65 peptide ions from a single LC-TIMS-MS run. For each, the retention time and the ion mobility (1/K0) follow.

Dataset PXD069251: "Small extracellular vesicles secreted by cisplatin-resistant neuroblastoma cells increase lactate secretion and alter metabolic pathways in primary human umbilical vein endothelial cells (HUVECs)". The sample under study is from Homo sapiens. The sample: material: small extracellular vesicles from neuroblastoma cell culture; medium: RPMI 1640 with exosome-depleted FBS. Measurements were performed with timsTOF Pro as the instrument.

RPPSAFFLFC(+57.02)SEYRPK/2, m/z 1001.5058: 35.6 min, 1/K0 1.143
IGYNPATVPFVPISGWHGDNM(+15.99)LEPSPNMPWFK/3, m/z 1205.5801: 54.7 min, 1/K0 1.068
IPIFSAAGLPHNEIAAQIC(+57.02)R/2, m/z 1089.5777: 41.2 min, 1/K0 1.239
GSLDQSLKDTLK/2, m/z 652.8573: 24.4 min, 1/K0 0.987
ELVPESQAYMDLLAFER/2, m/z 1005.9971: 52.7 min, 1/K0 1.168
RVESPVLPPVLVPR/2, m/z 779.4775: 36.6 min, 1/K0 1.028
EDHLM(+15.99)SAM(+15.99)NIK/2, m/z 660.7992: 11.4 min, 1/K0 0.938
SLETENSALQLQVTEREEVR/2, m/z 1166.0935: 29.7 min, 1/K0 1.233
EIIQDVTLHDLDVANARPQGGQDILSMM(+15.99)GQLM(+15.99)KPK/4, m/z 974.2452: 40.9 min, 1/K0 1.132
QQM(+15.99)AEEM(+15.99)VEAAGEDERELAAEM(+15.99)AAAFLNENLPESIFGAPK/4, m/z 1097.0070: 56.3 min, 1/K0 1.220
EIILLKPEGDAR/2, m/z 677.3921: 26.0 min, 1/K0 0.959
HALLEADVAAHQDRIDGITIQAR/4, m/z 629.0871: 29.9 min, 1/K0 0.879
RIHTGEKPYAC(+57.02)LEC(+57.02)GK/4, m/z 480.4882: 11.6 min, 1/K0 0.808
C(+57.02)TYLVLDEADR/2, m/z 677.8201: 30.8 min, 1/K0 0.951
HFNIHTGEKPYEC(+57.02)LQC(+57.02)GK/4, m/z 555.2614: 18.3 min, 1/K0 0.859
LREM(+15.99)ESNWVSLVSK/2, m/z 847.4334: 30.2 min, 1/K0 1.074
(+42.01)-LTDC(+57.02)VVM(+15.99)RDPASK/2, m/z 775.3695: 19.3 min, 1/K0 1.029
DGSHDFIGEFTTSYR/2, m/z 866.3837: 35.8 min, 1/K0 1.039
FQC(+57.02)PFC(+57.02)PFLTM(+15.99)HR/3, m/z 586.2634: 36.4 min, 1/K0 0.845
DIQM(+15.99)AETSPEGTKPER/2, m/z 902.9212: 12.2 min, 1/K0 1.079
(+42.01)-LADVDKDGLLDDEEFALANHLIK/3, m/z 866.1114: 50.0 min, 1/K0 1.090
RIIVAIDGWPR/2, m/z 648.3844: 34.2 min, 1/K0 0.957
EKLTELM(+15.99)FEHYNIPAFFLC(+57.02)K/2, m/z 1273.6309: 47.7 min, 1/K0 1.291
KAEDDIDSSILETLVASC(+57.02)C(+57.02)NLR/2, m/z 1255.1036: 49.8 min, 1/K0 1.273
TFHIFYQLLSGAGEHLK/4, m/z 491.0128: 43.4 min, 1/K0 0.822
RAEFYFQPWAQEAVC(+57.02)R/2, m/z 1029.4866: 38.7 min, 1/K0 1.144
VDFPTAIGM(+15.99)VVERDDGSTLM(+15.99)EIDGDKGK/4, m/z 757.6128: 43.2 min, 1/K0 0.976
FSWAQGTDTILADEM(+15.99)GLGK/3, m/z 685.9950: 45.0 min, 1/K0 0.935
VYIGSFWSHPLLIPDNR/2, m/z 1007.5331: 47.6 min, 1/K0 1.230
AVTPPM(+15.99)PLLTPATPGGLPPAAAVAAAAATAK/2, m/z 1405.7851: 50.0 min, 1/K0 1.394
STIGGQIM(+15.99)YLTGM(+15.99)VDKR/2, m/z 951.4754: 33.8 min, 1/K0 1.166
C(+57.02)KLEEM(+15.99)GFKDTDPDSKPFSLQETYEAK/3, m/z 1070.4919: 27.6 min, 1/K0 1.064
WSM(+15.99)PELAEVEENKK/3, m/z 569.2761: 24.8 min, 1/K0 0.856
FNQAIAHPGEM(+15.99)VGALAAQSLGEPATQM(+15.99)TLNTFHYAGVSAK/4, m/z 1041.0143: 41.2 min, 1/K0 1.176
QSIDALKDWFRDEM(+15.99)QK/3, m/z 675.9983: 35.5 min, 1/K0 0.904
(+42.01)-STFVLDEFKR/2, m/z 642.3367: 37.3 min, 1/K0 0.963
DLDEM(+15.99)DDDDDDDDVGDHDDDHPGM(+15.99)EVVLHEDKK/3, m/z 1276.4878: 19.6 min, 1/K0 1.051
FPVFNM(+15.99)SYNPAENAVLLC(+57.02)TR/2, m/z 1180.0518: 46.7 min, 1/K0 1.230
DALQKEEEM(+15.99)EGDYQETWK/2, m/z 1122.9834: 25.8 min, 1/K0 1.230
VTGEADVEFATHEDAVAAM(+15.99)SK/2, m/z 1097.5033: 25.5 min, 1/K0 1.267
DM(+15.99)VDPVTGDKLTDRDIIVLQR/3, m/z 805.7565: 34.5 min, 1/K0 0.942
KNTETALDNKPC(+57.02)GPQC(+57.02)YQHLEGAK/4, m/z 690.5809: 16.0 min, 1/K0 0.895
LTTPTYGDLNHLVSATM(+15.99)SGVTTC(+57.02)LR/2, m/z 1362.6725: 43.8 min, 1/K0 1.304
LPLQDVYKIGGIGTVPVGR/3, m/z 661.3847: 41.8 min, 1/K0 0.876
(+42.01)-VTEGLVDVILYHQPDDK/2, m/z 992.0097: 49.7 min, 1/K0 1.219
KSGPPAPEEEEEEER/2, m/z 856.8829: 10.8 min, 1/K0 1.031
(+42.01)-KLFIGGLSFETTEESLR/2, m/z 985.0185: 48.4 min, 1/K0 1.159
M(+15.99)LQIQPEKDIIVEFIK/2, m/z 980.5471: 46.2 min, 1/K0 1.208
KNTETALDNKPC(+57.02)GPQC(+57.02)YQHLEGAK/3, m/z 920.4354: 16.0 min, 1/K0 0.983
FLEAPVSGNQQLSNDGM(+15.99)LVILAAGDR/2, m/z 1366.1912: 46.1 min, 1/K0 1.325
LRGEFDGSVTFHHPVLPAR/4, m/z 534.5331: 26.0 min, 1/K0 0.857
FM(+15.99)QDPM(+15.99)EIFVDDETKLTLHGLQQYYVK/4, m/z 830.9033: 46.8 min, 1/K0 1.054
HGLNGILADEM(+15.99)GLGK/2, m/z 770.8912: 28.1 min, 1/K0 1.014
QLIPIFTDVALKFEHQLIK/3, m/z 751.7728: 56.3 min, 1/K0 1.031
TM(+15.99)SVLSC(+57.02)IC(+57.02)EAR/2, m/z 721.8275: 28.6 min, 1/K0 0.981
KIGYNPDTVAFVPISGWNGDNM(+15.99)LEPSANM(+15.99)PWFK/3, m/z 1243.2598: 50.9 min, 1/K0 1.088
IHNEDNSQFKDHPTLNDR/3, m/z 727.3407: 12.2 min, 1/K0 0.919
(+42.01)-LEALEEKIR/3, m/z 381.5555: 23.3 min, 1/K0 0.698
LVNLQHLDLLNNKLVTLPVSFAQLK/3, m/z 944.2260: 53.9 min, 1/K0 1.053
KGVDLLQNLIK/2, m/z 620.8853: 38.1 min, 1/K0 0.945
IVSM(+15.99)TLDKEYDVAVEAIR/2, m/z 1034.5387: 37.5 min, 1/K0 1.209
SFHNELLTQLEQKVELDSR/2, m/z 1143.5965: 41.8 min, 1/K0 1.336
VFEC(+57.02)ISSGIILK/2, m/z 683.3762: 39.6 min, 1/K0 0.983
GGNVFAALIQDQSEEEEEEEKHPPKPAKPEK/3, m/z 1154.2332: 29.8 min, 1/K0 1.125
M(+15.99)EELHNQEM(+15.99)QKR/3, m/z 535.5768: 8.7 min, 1/K0 0.777